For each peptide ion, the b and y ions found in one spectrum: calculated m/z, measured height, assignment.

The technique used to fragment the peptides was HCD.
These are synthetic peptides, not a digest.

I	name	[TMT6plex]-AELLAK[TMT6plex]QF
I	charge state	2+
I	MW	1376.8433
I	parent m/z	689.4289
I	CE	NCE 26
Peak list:
  301.21/14 "b1"
  430.25/23 "b2"
  542.86/67 "b6²⁺"
  606.89/100 "b7²⁺"
  651.40/25 "y3"
  656.42/25 "b4"
  722.44/42 "y4"
  727.46/16 "b5"
  835.52/27 "y5"
  948.61/38 "y6"
  1077.65/38 "y7"

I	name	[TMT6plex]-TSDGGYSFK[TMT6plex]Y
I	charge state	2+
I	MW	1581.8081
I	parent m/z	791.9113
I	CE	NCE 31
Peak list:
  331.22/22 "b1"
  418.25/10 "b2"
  533.28/100 "b3"
  539.34/24 "y2"
  590.30/7 "b4"
  647.32/12 "b5"
  686.41/18 "y3"
  701.37/65 "b9²⁺"
  773.44/27 "y4"
  810.38/22 "b6"
  897.42/19 "b7"
  936.50/9 "y5"
  993.52/7 "y6"
  1044.48/12 "b8"
  1050.55/81 "y7"
  1165.57/11 "y8"
  1252.60/25 "y9"

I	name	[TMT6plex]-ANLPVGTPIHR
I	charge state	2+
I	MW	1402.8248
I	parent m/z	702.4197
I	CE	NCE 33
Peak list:
  175.12/56 "y1"
  301.21/27 "b1"
  312.18/11 "y2"
  415.25/62 "b2"
  522.31/18 "y4"
  528.33/72 "b3"
  615.36/7 "b10²⁺"
  625.39/3 "b4"
  724.46/13 "b5"
  779.45/7 "y7"
  781.48/9 "b6"
  876.51/100 "y8"
  882.52/26 "b7"
  989.59/14 "y9"
  1092.66/19 "b9"
  1103.63/23 "y10"
  1229.72/16 "b10"

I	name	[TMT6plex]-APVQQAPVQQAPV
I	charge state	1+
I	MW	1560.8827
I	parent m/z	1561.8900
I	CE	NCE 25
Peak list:
  301.21/5 "b1"
  497.33/5 "b3"
  542.29/1 "y5"
  625.39/11 "b4"
  738.41/20 "y7"
  753.45/27 "b5"
  809.45/9 "y8"
  824.48/94 "b6"
  921.54/3 "b7"
  937.51/3 "y9"
  1020.60/25 "b8"
  1065.57/4 "y10"
  1148.66/24 "b9"
  1261.69/24 "y12"
  1276.72/43 "b10"
  1347.76/100 "b11"

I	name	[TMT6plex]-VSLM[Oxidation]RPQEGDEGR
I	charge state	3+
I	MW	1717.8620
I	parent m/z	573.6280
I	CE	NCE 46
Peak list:
  175.12/45 "y1"
  181.10/2 "y3²⁺"
  232.14/72 "y2"
  329.24/33 "b1"
  361.18/100 "y3"
  416.27/58 "b2"
  444.20/7 "y8²⁺"
  476.21/4 "y4"
  522.25/6 "y9²⁺"
  529.35/39 "b3"
  533.23/30 "y5"
  662.27/19 "y6"
  676.39/1 "b4"
  679.85/1 "b10²⁺"
  790.33/10 "y7"
  887.39/51 "y8"

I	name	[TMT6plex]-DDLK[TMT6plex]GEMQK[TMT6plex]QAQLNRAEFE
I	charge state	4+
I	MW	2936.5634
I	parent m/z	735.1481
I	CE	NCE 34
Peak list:
  148.06/22 "y1"
  295.13/33 "y2"
  345.20/33 "b1"
  460.22/100 "b2"
  465.79/22 "b4²⁺"
  558.82/33 "b6²⁺"
  578.33/22 "b9³⁺"
  621.02/33 "b10³⁺"
  624.34/11 "b7²⁺"
  644.70/22 "b11³⁺"
  687.39/44 "b12³⁺"
  688.37/11 "b8²⁺"
  725.08/11 "b13³⁺"
  763.09/22 "b14³⁺"
  826.79/33 "y17³⁺"
  878.44/11 "y7"
  1077.53/11 "y9"

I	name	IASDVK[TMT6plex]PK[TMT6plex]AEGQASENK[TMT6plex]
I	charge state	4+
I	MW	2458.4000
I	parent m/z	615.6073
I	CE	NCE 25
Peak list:
  185.13/25 "b2"
  310.18/12 "y3²⁺"
  353.70/25 "y4²⁺"
  376.28/38 "y1"
  422.26/38 "b6²⁺"
  456.96/12 "b9³⁺"
  490.32/88 "y2"
  561.67/25 "b12³⁺"
  585.35/38 "b13³⁺"
  614.36/25 "b14³⁺"
  619.36/50 "y3"
  657.37/25 "b15³⁺"
  658.72/12 "y12³⁺"
  706.39/50 "y4"
  749.46/25 "b10²⁺"
  759.10/75 "y15³⁺"
  777.43/25 "y5"
  782.78/38 "y16³⁺"
  808.95/100 "y11²⁺"
  842.00/38 "b12²⁺"
  843.51/12 "b6"
  877.51/38 "b13²⁺"

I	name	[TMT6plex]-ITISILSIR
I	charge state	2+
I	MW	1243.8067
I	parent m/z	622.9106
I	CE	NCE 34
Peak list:
  175.12/100 "y1"
  288.20/9 "y2"
  343.25/74 "b1"
  375.24/5 "y3"
  444.30/28 "b2"
  488.32/13 "y4"
  557.39/26 "b3"
  601.40/28 "y5"
  644.42/47 "b4"
  688.44/32 "y6"
  757.50/58 "b5"
  801.52/18 "y7"
  870.59/39 "b6"
  902.57/91 "y8"
  957.62/31 "b7"
  1070.70/9 "b8"

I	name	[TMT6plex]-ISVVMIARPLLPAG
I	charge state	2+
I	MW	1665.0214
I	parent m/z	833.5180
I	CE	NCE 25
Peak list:
  244.13/51 "y3"
  343.25/72 "b1"
  430.29/23 "b2"
  529.35/37 "b3"
  550.35/18 "b8²⁺"
  567.35/23 "y6"
  628.42/31 "b4"
  655.41/11 "b10²⁺"
  711.96/100 "b11²⁺"
  759.46/25 "b5"
  760.48/16 "b12²⁺"
  794.49/24 "y8"
  796.00/41 "b13²⁺"
  872.55/17 "b6"
  907.57/25 "y9"
  943.58/14 "b7"
  1038.61/28 "y10"
  1099.69/18 "b8"
  1137.68/37 "y11"
  1323.78/54 "y13"
  1422.91/27 "b11"

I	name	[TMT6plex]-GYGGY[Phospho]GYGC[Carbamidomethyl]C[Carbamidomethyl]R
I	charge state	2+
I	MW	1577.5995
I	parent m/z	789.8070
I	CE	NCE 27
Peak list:
  175.12/100 "y1"
  287.19/53 "b1"
  335.15/42 "y2"
  450.26/86 "b2"
  495.18/28 "y3"
  507.28/27 "b3"
  552.20/48 "y4"
  864.35/24 "b6"
  1027.41/58 "b7"
  1084.43/44 "b8"
  1129.36/80 "y9"
  1292.42/27 "y10"
  1404.50/33 "b10"

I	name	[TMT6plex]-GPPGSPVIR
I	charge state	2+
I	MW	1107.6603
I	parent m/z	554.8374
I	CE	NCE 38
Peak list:
  175.12/100 "y1"
  287.19/68 "b1"
  288.20/10 "y2"
  363.22/8 "y7²⁺"
  384.24/10 "b2"
  387.27/1 "y3"
  411.75/24 "y8²⁺"
  484.32/12 "y4"
  538.32/15 "b4"
  571.36/3 "y5"
  625.35/70 "b5"
  628.38/7 "y6"
  722.40/1 "b6"
  725.43/23 "y7"
  821.47/51 "b7"
  822.48/60 "y8"
  934.56/17 "b8"

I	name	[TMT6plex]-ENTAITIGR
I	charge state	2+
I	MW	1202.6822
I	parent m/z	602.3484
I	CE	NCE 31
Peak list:
  175.12/64 "y1"
  232.14/14 "y2"
  345.22/11 "y3"
  359.21/42 "b1"
  446.27/18 "y4"
  473.26/21 "b2"
  559.36/12 "y5"
  574.30/34 "b3"
  630.39/22 "y6"
  645.34/100 "b4"
  731.44/23 "y7"
  758.42/82 "b5"
  845.48/51 "y8"
  859.47/70 "b6"
  972.56/17 "b7"
  1029.58/30 "b8"

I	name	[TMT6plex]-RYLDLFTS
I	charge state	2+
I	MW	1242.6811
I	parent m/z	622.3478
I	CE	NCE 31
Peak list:
  106.05/2 "y1"
  207.10/18 "y2"
  354.17/1 "y3"
  386.27/3 "b1"
  389.23/100 "b4²⁺"
  445.77/26 "b5²⁺"
  519.30/50 "b6²⁺"
  569.83/39 "b7²⁺"
  662.42/2 "b3"
  777.45/30 "b4"
  890.53/23 "b5"
  1037.60/28 "b6"